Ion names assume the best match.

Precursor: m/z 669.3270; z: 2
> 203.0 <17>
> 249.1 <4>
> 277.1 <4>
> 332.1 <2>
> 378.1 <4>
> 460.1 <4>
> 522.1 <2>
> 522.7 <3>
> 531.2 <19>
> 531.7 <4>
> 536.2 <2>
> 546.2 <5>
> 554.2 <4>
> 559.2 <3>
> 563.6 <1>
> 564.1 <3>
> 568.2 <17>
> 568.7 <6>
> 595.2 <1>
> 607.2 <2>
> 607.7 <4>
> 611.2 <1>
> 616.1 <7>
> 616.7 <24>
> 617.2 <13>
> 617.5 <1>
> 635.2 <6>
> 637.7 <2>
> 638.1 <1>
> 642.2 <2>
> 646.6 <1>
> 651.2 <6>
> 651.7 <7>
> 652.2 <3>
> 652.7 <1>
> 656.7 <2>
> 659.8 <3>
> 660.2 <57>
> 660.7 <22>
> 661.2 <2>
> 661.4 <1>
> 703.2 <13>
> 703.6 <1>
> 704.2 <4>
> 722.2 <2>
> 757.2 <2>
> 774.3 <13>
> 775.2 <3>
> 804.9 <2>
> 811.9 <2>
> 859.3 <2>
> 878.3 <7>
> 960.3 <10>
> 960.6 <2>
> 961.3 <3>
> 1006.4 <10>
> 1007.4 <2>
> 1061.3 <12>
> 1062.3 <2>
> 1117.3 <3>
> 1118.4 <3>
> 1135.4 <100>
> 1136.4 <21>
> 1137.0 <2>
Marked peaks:
203.0 y2 +PS
332.1 y3 +E
460.1 y4 +Q
616.1 y5 +R
703.2 y6 +S
774.3 y7 +A
960.3 y8 +W
1061.3 y9 +T
531.2 y9^2+
277.1 b2 +YL
378.1 b3 +T
564.1 b4 +W
635.2 b5 +A
722.2 b6 +S
878.3 b7 +R
1006.4 b8 +Q
1135.4 b9 +E
568.2 b9^2+
616.7 b10^2+ +P
546.2 b4-H2O
617.2 b5-H2O
1117.3 b9-H2O
249.1 a2
607.2 a5
660.2 precursor-H2O^2+
775.2 y7 13C
1007.4 b8 13C
1062.3 y9 13C
1136.4 b9 13C
Proposed peptide: YLTWASRQEPS
Assignment confidence: 99%
PTMs: none
Formula: C60H88N16O19
Calculated mass: 1336.6412 Da
Intensity explained: 78%
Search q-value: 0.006
Precursor neutral mass: 1336.639 Da
Order not fixed by the main ion series: Y1-L2

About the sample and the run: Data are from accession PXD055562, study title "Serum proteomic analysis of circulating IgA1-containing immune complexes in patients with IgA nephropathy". The specimen is from Homo sapiens. enzyme=trypsin. The instrument in this experiment was LTQ Orbitrap Velos; ions were fragmented by CID. MS2 resolution: low (0.5 m/z tolerance).